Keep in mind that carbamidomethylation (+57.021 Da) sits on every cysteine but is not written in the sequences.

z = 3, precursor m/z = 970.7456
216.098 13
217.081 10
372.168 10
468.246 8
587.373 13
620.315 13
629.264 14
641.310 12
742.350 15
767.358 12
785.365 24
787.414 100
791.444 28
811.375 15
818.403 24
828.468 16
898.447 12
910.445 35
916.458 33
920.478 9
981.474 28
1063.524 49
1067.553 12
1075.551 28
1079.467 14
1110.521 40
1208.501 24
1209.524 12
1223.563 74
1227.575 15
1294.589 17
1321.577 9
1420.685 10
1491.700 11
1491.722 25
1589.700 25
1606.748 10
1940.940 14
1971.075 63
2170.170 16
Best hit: AYHEQLS(ph)VAEIT(ph)NACFEPANQMVK
ID confidence: 0.99
Molecular formula: C119H186N32O45P2S2
Share of listed intensity explained: 59%
Backbone bonds with an ion: 11 of 23
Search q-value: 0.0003
Measured neutral mass: 2909.215 Da
Order not fixed by the main ion series: A1-H3, E4-Q5, S7-A9, T12-N13, P18-K24
Peak assignments: 372.168: b3; 629.264: b5; 641.310: int. PANQMV; 742.350: b6; 787.414: y7; 811.375: b7-H3PO4; 898.447: y8-H2O; 910.445: b8-H3PO4; 916.458: y8; 981.474: b9-H3PO4; 1063.524: y9; 1079.467: b9; 1110.521: b10-H3PO4; 1208.501: b10; 1223.563: y10; 1294.589: y11; 1321.577: b11; 1491.700: y13-H3PO4; 1589.700: b14-H3PO4

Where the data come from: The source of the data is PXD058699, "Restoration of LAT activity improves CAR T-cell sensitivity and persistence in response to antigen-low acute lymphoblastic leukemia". The specimen is from Homo sapiens. Digest: trypsin. Instrument = Q Exactive HF-X. These are deconvoluted peaks, so an ion of higher charge, the precursor included, can appear at its 1+ m/z.